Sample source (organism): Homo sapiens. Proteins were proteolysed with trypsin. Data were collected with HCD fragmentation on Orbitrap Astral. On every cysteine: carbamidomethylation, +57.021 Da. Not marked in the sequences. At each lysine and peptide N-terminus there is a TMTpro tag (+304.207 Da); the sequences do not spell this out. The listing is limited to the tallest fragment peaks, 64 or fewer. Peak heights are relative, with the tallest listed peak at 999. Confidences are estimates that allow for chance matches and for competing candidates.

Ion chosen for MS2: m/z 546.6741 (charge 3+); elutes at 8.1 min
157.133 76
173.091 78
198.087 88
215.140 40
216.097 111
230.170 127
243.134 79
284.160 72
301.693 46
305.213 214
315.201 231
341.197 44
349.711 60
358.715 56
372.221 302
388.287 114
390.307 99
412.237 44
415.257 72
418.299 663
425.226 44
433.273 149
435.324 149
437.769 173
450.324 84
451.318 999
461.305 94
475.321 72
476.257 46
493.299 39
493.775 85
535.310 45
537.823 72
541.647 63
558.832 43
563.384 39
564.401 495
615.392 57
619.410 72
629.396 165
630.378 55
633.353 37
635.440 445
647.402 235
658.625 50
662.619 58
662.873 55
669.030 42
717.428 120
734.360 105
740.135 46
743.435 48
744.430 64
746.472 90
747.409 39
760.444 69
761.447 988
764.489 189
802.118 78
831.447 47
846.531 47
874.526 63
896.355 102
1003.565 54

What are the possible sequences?
LQTNIEALK 99%

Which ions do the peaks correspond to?
451.318 -> y1, 761.447 -> b4, 418.299 -> b1, 564.401 -> y2, 635.440 -> y3, 647.402 -> b3, 305.213 -> whole tag, 764.489 -> y4, 629.396 -> b3-H2O, 216.097 -> internal-TN, 390.307 -> a1, 746.472 -> y4-H2O, 198.087 -> internal-TN-H2O, 243.134 -> internal-IE, 619.410 -> a3, 537.823 -> y7-H2O 2+, 874.526 -> b5, 630.378 -> b3-NH3, 1003.565 -> b6, 743.435 -> b4-H2O, 846.531 -> a5, 215.140 -> internal-IE-CO

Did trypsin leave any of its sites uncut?
It has none.